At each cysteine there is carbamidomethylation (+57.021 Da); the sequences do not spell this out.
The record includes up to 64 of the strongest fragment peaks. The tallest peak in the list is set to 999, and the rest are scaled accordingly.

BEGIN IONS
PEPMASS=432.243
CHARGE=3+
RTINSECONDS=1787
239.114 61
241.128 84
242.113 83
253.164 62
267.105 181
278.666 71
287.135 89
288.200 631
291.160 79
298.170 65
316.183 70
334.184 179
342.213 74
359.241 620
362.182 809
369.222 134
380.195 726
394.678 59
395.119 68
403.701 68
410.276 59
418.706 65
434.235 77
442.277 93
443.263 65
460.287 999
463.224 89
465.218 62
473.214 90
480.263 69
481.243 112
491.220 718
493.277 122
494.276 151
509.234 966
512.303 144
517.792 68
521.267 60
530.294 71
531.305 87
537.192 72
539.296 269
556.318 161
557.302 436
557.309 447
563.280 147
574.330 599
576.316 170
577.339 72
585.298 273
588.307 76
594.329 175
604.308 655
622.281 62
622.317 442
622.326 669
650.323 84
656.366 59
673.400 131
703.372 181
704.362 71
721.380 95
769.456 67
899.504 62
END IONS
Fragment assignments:
288.20	y2 +LR
359.24	y3 +A
460.29	y4 +T
574.33	y5 +N
673.40	y6 +V
380.20	b3 +ELH
509.23	b4 +E
622.32	b5 +L
721.38	b6 +V
342.21	y3-NH3
442.28	y4-H2O
443.26	y4-NH3
556.32	y5-H2O
557.30	y5-NH3
278.67	y5-H2O^2
656.37	y6-NH3
769.46	y7-NH3
517.79	y9-H2O^2
362.18	b3-H2O
491.22	b4-H2O
604.31	b5-H2O
703.37	b6-H2O
481.24	a4
287.14	internal NTA
493.28	internal LHEL
Possible identities:
* ELHELVNTALR - confident, 99%
PTMs: none
Chemical formula: C56H95N17O18
Bonds covered: 7 of 10
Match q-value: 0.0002
Neutral mass: 1293.707 Da
Order taken from the database: E1-H3, L10-R11

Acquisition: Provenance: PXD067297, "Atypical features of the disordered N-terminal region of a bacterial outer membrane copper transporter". Organism of origin: Caulobacter vibrioides NA1000. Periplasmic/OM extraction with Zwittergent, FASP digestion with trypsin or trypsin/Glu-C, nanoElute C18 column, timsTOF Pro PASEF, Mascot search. Conditions of this sample: strain: NA1000; medium: PYE. Enzyme used for proteolysis: trypsin. Measurements were performed with timsTOF Pro as the instrument.